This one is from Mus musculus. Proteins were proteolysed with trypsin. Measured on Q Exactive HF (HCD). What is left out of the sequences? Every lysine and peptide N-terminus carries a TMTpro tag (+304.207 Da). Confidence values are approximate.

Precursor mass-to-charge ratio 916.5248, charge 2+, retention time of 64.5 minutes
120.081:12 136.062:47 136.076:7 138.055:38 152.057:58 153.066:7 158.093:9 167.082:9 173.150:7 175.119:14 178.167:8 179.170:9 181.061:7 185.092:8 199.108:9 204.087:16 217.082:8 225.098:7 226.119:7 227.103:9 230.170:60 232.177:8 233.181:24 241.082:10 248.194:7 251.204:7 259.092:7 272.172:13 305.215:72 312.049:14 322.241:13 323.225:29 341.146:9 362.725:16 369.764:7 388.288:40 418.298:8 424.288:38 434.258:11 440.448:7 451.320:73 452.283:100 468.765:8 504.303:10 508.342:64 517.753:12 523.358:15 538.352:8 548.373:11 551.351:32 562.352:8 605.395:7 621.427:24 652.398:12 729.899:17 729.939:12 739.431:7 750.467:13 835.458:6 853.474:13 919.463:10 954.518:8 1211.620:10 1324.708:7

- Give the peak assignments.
  451.320 y1
508.342 y2
621.427 y3
750.467 y4
452.283 b1
551.351 b2
652.398 b3
739.431 b4
853.474 b5
954.518 b6
1211.620 b8
1324.708 b9
835.458 b5-H2O
424.288 a1
523.358 a2
120.081 F immonium
305.215 whole tag

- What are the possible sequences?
  FVTSNTQELGK 0.99

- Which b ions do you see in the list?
  b1, b2, b3, b4, b5, b6, b8 and b9.

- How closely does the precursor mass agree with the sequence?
  Against the calculated m/z of 916.5241, the error is +0.8 ppm.

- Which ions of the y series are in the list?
  y1, y2, y3 and y4.

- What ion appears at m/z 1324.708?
  Assignment for m/z 1324.708: b9, i.e. the first 9 residues (FVTSNTQEL), charge 1+.